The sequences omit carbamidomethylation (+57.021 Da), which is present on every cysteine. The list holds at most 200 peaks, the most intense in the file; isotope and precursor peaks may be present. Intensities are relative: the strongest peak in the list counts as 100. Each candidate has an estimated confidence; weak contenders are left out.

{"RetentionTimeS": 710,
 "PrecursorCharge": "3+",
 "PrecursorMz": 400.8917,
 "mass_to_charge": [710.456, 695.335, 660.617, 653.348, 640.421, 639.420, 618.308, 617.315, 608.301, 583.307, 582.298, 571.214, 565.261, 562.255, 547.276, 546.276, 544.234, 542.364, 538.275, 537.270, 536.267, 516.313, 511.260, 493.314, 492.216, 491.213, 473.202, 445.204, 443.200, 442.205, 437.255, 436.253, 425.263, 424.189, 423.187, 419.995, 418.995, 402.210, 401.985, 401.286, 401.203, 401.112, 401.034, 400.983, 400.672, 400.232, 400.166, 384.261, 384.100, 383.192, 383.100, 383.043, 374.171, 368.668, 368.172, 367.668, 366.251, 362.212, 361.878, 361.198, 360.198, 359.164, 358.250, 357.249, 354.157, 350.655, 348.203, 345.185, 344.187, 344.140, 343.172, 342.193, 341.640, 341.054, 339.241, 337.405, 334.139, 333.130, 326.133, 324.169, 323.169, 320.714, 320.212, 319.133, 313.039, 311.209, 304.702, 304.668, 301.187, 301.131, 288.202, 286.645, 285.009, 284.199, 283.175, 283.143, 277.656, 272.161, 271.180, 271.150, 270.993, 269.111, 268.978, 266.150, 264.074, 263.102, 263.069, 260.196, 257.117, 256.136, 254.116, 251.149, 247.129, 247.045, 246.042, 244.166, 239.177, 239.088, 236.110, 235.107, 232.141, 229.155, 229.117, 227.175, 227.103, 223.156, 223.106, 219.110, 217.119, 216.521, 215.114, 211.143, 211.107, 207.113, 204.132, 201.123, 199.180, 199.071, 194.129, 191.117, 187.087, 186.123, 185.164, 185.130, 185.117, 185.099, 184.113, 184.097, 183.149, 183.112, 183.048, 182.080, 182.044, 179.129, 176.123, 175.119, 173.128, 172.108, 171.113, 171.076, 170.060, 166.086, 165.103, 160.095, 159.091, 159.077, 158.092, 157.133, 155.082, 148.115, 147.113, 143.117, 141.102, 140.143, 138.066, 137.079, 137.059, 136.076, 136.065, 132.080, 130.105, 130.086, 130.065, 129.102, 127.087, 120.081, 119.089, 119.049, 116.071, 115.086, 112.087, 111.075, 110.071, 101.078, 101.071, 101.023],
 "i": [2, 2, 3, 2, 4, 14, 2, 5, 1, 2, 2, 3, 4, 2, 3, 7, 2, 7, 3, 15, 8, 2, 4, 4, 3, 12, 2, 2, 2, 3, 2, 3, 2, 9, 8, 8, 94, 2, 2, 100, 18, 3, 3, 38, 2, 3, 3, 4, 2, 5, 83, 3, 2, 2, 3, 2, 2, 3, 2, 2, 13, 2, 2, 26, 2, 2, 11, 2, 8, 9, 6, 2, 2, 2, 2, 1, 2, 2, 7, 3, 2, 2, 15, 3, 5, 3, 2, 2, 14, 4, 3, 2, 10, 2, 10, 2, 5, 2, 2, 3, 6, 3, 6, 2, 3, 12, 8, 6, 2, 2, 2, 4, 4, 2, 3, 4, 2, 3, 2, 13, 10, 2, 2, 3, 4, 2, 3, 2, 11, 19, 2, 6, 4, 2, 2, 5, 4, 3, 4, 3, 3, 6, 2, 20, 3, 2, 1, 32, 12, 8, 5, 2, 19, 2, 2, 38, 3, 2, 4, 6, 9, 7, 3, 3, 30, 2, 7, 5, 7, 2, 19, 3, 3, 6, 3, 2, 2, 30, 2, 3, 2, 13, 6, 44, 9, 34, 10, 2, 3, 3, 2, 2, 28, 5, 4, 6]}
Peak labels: 120.081 (imm F), 129.102 (y1-H2O+), 130.086 (y1-NH3+), 130.105 (y1-H2O+ M+1), 147.113 (y1+), 148.115 (y1+ M+1), 179.129 (y3++), 201.123 (a1+), 260.196 (y2+), 320.212 (y6++), 320.714 (y6++ M+1), 326.133 (b2-H2O+), 339.241 (y3-H2O+), 357.249 (y3+), 358.250 (y3+ M+1), 473.202 (b3-H2O+), 491.213 (b3+), 492.216 (b3+ M+1), 542.364 (y5+), 544.234 (b4-H2O+), 562.255 (b4+), 639.420 (y6+), 640.421 (y6+ M+1), 710.456 (y7+)
Proposed sequence: K(succ)DFAPGKPLK [0.75]

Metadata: The sample derives from Mus musculus. Conditions of this sample: strain: C57BL/6; material: brain tissue; treatment: sham (saline injection); time: 3 days after surgery; extract: succinyllysine-enriched peptides. Proteins were subjected to digestion with trypsin. Acquisition details: instrument Q Exactive HF, fragmentation HCD.